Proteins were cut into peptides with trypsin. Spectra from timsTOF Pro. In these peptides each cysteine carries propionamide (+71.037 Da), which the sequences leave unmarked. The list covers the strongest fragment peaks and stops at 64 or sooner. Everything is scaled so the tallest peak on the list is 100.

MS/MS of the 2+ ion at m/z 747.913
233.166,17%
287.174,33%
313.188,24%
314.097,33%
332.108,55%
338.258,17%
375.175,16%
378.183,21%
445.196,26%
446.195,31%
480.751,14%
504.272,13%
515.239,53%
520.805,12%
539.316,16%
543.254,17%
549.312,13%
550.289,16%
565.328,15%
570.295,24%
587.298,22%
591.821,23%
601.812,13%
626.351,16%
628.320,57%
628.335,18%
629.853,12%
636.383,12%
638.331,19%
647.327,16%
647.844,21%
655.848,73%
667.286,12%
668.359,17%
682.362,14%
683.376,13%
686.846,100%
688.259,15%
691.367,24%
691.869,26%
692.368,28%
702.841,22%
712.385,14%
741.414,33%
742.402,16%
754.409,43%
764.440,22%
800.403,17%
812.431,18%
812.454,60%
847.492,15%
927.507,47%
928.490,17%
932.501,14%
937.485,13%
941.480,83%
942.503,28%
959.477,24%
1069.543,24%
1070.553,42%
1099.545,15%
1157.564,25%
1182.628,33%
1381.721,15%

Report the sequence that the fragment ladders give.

At charge 2+, a precursor m/z of 747.913 gives a neutral mass of 1493.811 Da.

Beginning at water plus a proton (19.018), read the y ions from the C-terminus:
y? 378.183: +359.165 = a stretch that the mass alone does not identify
y? 515.239: +137.056 = H
y? 628.320: +113.081 = L/I
y? 741.414: +113.094 = L/I
y? 812.454: +71.040 = A
y? 941.480: +129.026 = E
y? 1069.543: +128.063 = Q
y? 1182.628: +113.085 = L/I
y? 1381.721: +199.093 = a gap that fits A + Q (order open)
How far from the last y ion to MH+? 113.10 = L/I

b-ion series, N-terminus onward, starting at 1.007 (a proton):
b? 313.188: +312.181 = a stretch that the mass alone does not identify
b? 683.376: +370.188 = a stretch that the mass alone does not identify
b? 754.409: +71.033 = A

The steps fix L{199.093}LQEALLH{359.165}, where a mass stands for residues that they leave open. Leu and Ile weigh the same, so both are written L.

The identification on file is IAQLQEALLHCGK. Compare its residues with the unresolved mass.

199.093 Da is AQ, whose residues add up to 199.096.
359.165 Da is C[Propionamide]GK, whose residues add up to 359.163.
Peptide mass: 1493.802 Da (calculated).

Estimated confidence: 99%
Peak annotations:
313.188  b(3)
378.183  y(3)
515.239  y(4)
591.821  y(10)^2+
628.320  y(5)
647.327  y(11)-NH3^2+
655.848  y(11)^2+
682.362  y(12)-H2O^2+
683.376  b(6)
691.367  y(12)^2+
691.869  y(12)^2+ iso1
692.368  y(12)^2+ iso2
741.414  y(6)
754.409  b(7)
812.454  y(7)
941.480  y(8)
1069.543  y(9)
1182.628  y(10)
1381.721  y(12)